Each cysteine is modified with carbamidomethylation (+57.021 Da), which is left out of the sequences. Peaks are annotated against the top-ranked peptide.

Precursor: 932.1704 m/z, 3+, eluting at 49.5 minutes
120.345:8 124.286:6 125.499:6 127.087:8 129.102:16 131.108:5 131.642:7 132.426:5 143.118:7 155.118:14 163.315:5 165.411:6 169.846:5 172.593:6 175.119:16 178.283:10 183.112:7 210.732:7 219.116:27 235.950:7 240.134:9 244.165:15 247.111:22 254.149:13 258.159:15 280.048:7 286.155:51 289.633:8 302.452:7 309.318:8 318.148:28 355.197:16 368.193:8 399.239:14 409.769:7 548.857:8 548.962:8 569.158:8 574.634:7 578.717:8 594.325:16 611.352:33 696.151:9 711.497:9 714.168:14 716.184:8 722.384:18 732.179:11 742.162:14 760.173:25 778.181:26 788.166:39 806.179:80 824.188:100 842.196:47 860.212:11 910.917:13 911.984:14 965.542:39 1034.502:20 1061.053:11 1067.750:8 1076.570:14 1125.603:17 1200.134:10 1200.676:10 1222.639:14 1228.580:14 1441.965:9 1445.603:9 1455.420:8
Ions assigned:
244.165  y2 +PK
611.352  y6
965.542  y9 +PEK
1222.639  y11 +EQ
1061.053  y21^2+
286.155  b2 +VW
399.239  b3 +I
1200.676  b11
129.102  y1-H2O
355.197  y3-NH3
594.325  y6-NH3
1076.570  y10-NH3
258.159  a2
240.134  internal PAA
368.193  internal PAAQ
Rank 1: VWIFKGEILGGMAAVEQPEKPAAQPK, probability 0.90
Mods: none
Formula: C129H204N32O35S
Theoretical neutral mass: 2793.4888 Da
Precursor mass error: +0.2 ppm
Backbone bonds with an ion: 8 of 25
Order not shown by the fragments: V1-W2, F4-K5, G6-G11, M12-V15, E16-Q17, P18-K20, P21-Q24, P25-K26

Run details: Origin (species): Escherichia coli. E. coli K-12 lysate SEC-fractionated, crosslinked with DSS, pooled, reduced/alkylated, LysC/trypsin digested, SCX and hSAX fractionated; nano-RP C18 50 cm LC, Q Exactive HF (or Fusion Lumos), top10 stepped-HCD, precursors z=3-6. Sample details: material: Fanconi anaemia monoubiquitin ligase complex; extract: SCX fractionation; fraction: SCX 25 to 28. Proteins were proteolysed with trypsin.